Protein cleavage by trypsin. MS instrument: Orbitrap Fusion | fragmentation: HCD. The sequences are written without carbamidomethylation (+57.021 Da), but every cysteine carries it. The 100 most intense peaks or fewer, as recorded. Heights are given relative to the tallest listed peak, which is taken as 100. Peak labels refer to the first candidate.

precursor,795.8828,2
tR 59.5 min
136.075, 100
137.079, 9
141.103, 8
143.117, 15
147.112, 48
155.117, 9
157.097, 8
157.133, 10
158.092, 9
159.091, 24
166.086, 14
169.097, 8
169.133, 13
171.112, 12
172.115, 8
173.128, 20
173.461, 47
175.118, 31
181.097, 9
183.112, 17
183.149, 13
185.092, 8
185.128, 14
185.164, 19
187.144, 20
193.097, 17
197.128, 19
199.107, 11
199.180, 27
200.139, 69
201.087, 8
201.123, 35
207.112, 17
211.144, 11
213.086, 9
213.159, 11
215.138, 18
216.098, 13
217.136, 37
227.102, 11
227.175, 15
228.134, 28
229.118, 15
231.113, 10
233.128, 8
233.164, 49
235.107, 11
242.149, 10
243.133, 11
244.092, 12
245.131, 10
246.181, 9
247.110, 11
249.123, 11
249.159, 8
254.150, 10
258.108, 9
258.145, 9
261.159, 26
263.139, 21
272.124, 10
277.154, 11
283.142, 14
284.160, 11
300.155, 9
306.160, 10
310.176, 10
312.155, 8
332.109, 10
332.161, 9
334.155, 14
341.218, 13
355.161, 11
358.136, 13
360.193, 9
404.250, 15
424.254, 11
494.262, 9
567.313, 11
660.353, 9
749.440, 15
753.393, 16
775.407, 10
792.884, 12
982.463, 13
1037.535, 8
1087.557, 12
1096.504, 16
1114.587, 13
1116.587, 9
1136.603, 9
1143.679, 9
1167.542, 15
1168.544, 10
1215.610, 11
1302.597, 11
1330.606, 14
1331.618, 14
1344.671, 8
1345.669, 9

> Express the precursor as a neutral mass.
The m/z less the proton mass (1.00728), all multiplied by 2, is 1589.751 Da.

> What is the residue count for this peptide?
Length: 13 residues.

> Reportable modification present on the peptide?
No, none to report.

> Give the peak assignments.
y1 +K 147.112
y4 +SGI 404.250
y5 +Y 567.313
y6 +W 753.393
y8 +ND 982.463
y9 +N 1096.504
y10 +A 1167.542
y11 +Y 1330.606
b2 +LF 261.159
a2 233.164
int(SGI) 258.145
imm(Y) 136.075
imm(W) 159.091
imm(Y) iso1 137.079
y10 iso1 1168.544
y11 iso1 1331.618

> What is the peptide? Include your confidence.
LFYANNDWYSGIK
Estimated confidence: almost certain, 99%
Alternatives: -

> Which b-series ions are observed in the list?
b2.

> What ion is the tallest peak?
m/z 136.075 corresponds to imm(Y), i.e. the immonium ion of tyrosine.